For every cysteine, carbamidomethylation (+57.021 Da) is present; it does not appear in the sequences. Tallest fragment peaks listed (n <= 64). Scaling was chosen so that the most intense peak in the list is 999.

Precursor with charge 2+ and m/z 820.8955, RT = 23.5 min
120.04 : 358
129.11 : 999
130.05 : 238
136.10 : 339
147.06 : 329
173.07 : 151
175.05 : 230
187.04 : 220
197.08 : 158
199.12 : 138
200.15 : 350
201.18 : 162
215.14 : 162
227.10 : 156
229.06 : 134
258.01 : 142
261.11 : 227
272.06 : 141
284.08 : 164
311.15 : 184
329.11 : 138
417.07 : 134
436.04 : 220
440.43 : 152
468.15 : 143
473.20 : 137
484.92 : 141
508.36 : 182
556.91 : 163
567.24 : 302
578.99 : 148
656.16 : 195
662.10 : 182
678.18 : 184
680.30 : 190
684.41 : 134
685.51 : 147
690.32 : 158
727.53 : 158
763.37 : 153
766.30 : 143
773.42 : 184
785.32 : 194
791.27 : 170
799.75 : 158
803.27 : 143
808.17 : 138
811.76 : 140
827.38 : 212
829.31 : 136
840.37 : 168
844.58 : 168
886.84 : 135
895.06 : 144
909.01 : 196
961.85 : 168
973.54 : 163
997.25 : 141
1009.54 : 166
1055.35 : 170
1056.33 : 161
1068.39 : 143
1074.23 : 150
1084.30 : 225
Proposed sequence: AKEDLEQFLMSSDK (confidence 0.99)
Modified residues: none
Elemental formula: C70H113N17O26S
Error: +0.1 ppm
Intensity explained: 29%
Cleavages seen: 8 of 13
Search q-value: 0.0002
Protein match: LD24714p (Prp40, Q9VQK5)
Organism: Drosophila melanogaster
Ion assignments: 147.06 y1, 436.04 y4, 567.24 y5, 680.30 y6, 827.38 y7, 785.32 y13^2, 200.15 b2, 329.11 b3, 129.11 y1-H2O, 311.15 b3-H2O, 811.76 precursor-H2O^2, 120.04 immonium F

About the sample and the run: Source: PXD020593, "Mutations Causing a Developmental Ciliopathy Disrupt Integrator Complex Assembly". The study covers Drosophila melanogaster and Homo sapiens. The proteins underwent trypsin digestion. Data acquired on Orbitrap Fusion. The fragment scans are low resolution (about ±0.5 m/z).